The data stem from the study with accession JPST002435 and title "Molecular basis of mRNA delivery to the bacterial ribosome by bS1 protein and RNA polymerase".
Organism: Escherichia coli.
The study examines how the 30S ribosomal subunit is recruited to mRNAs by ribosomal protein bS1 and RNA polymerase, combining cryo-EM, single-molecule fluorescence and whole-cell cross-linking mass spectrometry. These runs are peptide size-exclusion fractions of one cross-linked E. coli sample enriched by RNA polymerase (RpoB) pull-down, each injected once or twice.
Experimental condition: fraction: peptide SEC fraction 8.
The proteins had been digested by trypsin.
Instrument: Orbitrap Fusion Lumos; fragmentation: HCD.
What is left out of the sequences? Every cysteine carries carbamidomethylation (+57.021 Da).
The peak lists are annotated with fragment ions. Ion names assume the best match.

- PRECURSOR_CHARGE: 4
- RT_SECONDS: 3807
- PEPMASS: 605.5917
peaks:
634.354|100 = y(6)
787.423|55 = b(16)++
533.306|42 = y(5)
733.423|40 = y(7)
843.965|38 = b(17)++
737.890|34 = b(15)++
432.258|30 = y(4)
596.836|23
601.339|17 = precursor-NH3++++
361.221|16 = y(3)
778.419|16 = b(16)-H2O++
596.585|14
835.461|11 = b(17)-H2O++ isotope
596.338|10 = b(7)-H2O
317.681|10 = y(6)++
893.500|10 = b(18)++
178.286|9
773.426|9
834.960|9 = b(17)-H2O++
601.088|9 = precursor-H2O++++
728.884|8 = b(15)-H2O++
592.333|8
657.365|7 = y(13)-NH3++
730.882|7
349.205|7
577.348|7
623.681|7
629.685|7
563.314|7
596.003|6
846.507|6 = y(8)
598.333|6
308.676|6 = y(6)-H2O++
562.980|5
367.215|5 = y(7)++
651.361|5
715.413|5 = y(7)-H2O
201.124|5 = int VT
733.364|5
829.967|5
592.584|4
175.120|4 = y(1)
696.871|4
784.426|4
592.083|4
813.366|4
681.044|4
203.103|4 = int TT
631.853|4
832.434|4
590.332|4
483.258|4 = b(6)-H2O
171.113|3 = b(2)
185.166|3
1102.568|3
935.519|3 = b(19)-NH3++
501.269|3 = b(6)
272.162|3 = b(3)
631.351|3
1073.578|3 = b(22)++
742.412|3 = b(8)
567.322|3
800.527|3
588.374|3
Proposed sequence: IGTTGAIQPHINVGDVLVTTASVR
Certainty: near certain
Calculated mass: 2418.3231 Da
Cleavages seen: 13 of 23
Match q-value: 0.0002
Precursor neutral mass: 2418.338 Da
Order not fixed by the main ion series: I1-G2, T4-A6, I7-Q8, P9-D15